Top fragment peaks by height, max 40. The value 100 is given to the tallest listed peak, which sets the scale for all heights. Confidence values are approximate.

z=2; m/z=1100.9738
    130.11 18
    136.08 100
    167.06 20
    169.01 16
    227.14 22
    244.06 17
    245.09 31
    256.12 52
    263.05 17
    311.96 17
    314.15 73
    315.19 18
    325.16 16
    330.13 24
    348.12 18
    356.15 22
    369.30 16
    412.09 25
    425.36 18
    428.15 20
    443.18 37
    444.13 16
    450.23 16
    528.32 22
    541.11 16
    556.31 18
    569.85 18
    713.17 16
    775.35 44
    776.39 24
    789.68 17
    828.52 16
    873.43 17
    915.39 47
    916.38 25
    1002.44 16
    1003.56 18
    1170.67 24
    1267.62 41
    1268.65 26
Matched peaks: -
ID: not identified

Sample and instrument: The sample was prepared from Mus musculus. The instrument in this experiment was Orbitrap Fusion Lumos. Expect fragment mass errors of up to 0.5 m/z.